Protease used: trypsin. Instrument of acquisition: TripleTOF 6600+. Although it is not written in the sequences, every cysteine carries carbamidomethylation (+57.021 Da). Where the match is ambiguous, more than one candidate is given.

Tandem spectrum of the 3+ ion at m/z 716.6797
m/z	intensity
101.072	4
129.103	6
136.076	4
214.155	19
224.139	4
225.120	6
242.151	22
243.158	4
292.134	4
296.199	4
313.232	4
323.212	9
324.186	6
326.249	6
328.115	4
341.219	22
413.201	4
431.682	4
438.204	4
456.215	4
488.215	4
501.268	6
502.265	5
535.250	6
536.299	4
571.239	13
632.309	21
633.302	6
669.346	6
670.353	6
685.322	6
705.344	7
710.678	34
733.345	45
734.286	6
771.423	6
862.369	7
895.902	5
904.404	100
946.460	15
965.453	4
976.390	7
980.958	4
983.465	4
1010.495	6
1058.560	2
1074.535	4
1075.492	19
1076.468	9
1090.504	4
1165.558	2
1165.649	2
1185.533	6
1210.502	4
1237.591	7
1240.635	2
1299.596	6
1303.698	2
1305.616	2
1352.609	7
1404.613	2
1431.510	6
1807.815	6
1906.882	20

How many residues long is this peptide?
18 residues long.

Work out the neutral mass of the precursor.
With 1.00728 as the proton mass, (m/z − 1.00728) × 3 = 2147.017 Da.

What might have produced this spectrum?
QLVPDDKDYQNVTEEQAR [99%]

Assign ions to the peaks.
101.07 [a1]; 136.08 [Y immonium]; 214.16 [a2]; 224.14 [b2-H2O]; 225.12 [b2-NH3]; 242.15 [b2]; 323.21 [b3-H2O]; 324.19 [b3-NH3]; 328.12 [internal PDD]; 341.22 [b3]; 535.25 [internal KDYQ]; 571.24 [internal PDDKD]; 632.31 [y5]; 710.68 [prec-H2O 3+]; 733.35 [y6]; 895.90 [y15-NH3 2+]; 904.40 [y15 2+]; 946.46 [y8]; 1010.50 [y17 2+]; 1074.54 [y9]; 1185.53 [b10-NH3]; 1237.59 [y10]; 1299.60 [b11-NH3]; 1352.61 [y11]; 1807.82 [y15]; 1906.88 [y16]